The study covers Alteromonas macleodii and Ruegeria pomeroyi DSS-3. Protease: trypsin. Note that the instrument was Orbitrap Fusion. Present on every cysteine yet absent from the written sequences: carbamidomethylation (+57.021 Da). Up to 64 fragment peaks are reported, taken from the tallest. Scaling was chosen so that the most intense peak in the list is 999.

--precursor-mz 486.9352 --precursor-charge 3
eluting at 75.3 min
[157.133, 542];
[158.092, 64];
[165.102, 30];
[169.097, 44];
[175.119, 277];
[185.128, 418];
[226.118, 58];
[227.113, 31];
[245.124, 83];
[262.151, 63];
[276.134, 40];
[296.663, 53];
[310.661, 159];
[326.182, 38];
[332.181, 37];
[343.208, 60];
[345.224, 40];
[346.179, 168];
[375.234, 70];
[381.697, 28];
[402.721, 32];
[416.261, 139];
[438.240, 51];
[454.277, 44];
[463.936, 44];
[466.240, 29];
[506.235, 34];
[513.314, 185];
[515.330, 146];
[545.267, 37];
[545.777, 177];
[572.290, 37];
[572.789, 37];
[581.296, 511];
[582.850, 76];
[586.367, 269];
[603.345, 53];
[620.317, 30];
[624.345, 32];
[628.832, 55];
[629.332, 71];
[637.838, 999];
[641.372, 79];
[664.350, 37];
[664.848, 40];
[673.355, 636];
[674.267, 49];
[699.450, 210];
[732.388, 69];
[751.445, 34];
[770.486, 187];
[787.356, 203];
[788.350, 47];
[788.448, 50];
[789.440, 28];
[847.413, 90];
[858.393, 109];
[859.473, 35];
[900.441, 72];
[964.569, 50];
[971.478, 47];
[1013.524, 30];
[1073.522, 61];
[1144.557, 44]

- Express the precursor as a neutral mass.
  1457.784 Da, the result of (m/z minus 1.00728) times 3.

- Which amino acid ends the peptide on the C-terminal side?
  Arginine [R].

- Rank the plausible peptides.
  LALASRDEDLLSR
Match confidence: 99%

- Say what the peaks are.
  y1 at 175.119; y2 at 262.151; y3 at 375.234; y5 at 603.345; y6 at 732.388; y7 at 847.413; y9²⁺ at 545.777; y10²⁺ at 581.296; y11²⁺ at 637.838; y12²⁺ at 673.355; b2 at 185.128; b9 at 971.478; y1-NH3 at 158.092; y2-NH3 at 245.124; y9-NH3 at 1073.522; y10-NH3 at 1144.557; y10-H2O²⁺ at 572.290; y11-H2O²⁺ at 628.832; y12-H2O²⁺ at 664.350; y12-NH3²⁺ at 664.848; a2 at 157.133; y10-H2O²⁺ iso1 at 572.789; y11-H2O²⁺ iso1 at 629.332
Looks chimeric with: APQSLGHALAVAAVR (3+), giving b2 at 169.097; y3 at 345.224; y4 at 416.261; y5 at 515.330; y6 at 586.367; y7 at 699.450; y8 at 770.486; y10 at 964.569